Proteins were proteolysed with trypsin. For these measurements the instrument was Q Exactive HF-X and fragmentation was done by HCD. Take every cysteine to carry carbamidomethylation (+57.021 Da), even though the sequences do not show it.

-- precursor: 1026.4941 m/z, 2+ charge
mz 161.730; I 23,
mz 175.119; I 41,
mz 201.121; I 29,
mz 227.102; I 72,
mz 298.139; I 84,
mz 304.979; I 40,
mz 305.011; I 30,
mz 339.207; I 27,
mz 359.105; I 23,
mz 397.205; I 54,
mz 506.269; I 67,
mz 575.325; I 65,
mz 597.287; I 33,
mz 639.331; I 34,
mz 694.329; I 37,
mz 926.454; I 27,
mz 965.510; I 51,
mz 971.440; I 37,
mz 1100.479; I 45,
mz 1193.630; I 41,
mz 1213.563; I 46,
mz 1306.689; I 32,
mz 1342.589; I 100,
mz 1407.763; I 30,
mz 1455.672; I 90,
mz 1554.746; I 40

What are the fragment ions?
m/z 175.119: y1+ +R
m/z 506.269: y4+ +PFS
m/z 694.329: y6+ +GM
m/z 971.440: y8+ +NY
m/z 1100.479: y9+ +E
m/z 1213.563: y10+ +L
m/z 1342.589: y11+ +E
m/z 1455.672: y12+ +I
m/z 1554.746: y13+ +V
m/z 926.454: y16++ +PEA
m/z 298.139: b3+ +EAP
m/z 597.287: b6+ +EAV
m/z 227.102: internal PE
m/z 397.205: internal PEAV
m/z 639.331: internal PEAVIE

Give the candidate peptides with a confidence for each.
EAPEAVIELENYGMPFSR (confident)